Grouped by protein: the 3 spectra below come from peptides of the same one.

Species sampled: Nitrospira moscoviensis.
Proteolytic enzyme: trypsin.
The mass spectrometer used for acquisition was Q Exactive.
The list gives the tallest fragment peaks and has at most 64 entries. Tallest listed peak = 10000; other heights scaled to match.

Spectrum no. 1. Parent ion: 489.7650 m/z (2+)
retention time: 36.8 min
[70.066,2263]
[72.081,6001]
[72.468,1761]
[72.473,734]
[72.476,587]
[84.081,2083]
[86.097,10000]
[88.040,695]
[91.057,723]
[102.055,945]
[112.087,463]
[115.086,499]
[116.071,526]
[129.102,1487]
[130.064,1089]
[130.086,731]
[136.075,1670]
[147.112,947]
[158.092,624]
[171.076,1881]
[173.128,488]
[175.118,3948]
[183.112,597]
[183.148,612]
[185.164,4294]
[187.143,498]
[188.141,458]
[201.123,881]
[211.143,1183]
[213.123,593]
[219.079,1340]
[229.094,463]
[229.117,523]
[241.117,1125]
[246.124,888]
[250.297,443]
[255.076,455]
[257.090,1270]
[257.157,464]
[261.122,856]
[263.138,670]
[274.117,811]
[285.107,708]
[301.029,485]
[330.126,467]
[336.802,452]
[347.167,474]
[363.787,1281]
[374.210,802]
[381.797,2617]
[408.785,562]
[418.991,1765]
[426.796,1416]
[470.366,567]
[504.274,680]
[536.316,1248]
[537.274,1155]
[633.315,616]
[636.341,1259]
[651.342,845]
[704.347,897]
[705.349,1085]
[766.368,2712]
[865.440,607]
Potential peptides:
  LVDDVYVR - very strong, 99%
Assignments: 72.08 [Imm-V]; 86.10 [Imm-L/I]; 88.04 [Imm-D]; 112.09 [Imm-R-NH3]; 136.08 [Imm-Y]; 158.09 [y1-NH3]; 175.12 [y1]; 185.16 [a2]; 257.16 [y2-NH3]; 263.14 [internal VY]; 330.13 [internal VDD]; 536.32 [y4]; 651.34 [y5]; 766.37 [y6]; 865.44 [y7]

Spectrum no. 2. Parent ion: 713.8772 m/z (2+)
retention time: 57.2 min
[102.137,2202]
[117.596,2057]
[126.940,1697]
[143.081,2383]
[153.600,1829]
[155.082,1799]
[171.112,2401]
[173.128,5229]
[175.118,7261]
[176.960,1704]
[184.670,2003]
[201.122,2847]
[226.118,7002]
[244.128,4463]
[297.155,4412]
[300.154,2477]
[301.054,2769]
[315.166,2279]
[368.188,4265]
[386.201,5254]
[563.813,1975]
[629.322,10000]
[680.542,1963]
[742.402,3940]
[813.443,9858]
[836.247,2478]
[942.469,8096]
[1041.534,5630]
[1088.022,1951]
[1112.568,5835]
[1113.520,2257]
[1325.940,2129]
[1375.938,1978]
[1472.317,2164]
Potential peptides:
  AATAAVEALPELDR - very strong, 99%
Assignments: 143.08 [b2]; 171.11 [internal AV]; 175.12 [y1]; 226.12 [b3-H2O]; 244.13 [b3]; 297.16 [b4-H2O]; 300.15 [internal AVE]; 315.17 [b4]; 368.19 [b5-H2O]; 386.20 [b5]; 629.32 [y5]; 742.40 [y6]; 813.44 [y7]

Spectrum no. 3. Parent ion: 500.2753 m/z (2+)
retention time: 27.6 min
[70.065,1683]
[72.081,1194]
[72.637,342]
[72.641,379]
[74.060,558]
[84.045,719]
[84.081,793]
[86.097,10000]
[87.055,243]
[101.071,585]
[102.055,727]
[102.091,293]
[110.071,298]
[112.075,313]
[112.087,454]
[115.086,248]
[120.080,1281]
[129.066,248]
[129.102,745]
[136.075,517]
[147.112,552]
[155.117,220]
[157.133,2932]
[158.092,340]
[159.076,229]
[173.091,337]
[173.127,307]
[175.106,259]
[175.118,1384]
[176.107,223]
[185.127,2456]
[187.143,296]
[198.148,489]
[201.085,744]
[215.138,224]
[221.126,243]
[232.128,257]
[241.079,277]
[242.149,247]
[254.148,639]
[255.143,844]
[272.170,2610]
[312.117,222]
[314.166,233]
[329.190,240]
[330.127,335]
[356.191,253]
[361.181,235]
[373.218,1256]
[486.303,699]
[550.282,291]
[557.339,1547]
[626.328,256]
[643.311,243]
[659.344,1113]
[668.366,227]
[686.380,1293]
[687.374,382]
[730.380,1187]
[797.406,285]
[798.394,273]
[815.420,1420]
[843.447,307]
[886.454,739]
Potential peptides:
  LAEEAITPR - very strong, 99%
Assignments: 70.07 [Imm-P]; 74.06 [Imm-T]; 84.05 [Imm-E-H2O]; 86.10 [Imm-L/I]; 102.06 [Imm-E]; 112.09 [Imm-R-NH3]; 157.13 [a2]; 158.09 [y1-NH3]; 173.09 [internal AE-CO]; 175.12 [y1]; 185.13 [b2]; 187.14 [internal IT-CO]; 201.09 [internal AE]; 215.14 [internal IT]; 255.14 [y2-NH3]; 272.17 [y2]; 312.12 [internal AEE-H2O]; 314.17 [b3]; 330.13 [internal AEE]; 356.19 [y3-NH3]; 373.22 [y3]; 486.30 [y4]; 557.34 [y5]; 668.37 [y6-H2O]; 686.38 [y6]; 797.41 [y7-H2O]; 798.39 [y7-NH3]; 815.42 [y7]; 886.45 [y8]

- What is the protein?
  VWFA domain-containing protein (NITMOv2_4068, A0A0K2GIM2).

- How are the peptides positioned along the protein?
  AATAAVEALPELDR (57-70), LAEEAITPR (504-512), LVDDVYVR (572-579).

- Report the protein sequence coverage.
  Sequence coverage is 3% (31 of 1006 residues).